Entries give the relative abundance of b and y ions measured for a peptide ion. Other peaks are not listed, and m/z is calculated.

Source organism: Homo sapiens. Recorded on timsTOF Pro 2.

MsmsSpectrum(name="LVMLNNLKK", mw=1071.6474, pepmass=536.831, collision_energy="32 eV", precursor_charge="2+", peaks={213.160: (75, "b2"), 275.208: (84, "y2"), 388.292: (43, "y3"), 502.335: (55, "y4"), 616.378: (100, "y5"), 729.462: (68, "y6"), 860.502: (82, "y7"), 959.571: (25, "y8")})

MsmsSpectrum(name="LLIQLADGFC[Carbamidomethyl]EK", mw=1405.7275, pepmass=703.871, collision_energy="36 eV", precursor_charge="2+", peaks={227.175: (52, "b2"), 276.155: (100, "y2"), 340.259: (45, "b3"), 436.186: (54, "y3"), 468.318: (49, "b4"), 581.402: (34, "b5"), 583.254: (21, "y4"), 640.276: (60, "y5"), 755.303: (61, "y6"), 826.340: (62, "y7"), 939.424: (36, "y8"), 1067.483: (21, "y9"), 1180.567: (67, "y10"), 1293.651: (50, "y11")})

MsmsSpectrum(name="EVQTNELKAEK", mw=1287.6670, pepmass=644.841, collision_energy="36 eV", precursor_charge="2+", peaks={276.155: (10, "y2"), 347.193: (100, "y3"), 357.177: (57, "b3"), 458.225: (39, "b4"), 475.287: (22, "y4"), 588.372: (23, "y5"), 701.310: (11, "b6"), 717.414: (60, "y6"), 831.457: (49, "y7"), 932.505: (63, "y8"), 1060.563: (61, "y9"), 1142.569: (77, "b10")})

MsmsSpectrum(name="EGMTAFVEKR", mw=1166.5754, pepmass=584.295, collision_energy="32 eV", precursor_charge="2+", peaks={303.214: (24, "y2"), 318.112: (6, "b3"), 432.257: (25, "y3"), 490.197: (15, "b5"), 531.325: (28, "y4"), 637.265: (15, "b6"), 678.393: (100, "y5"), 736.333: (20, "b7"), 749.430: (55, "y6"), 850.478: (39, "y7"), 981.519: (14, "y8"), 1038.540: (32, "y9")})

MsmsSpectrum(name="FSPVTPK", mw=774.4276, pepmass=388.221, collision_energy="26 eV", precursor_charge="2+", peaks={235.108: (11, "b2"), 244.166: (100, "y2"), 345.213: (44, "y3"), 444.282: (44, "y4"), 541.334: (83, "y5"), 628.366: (33, "y6")})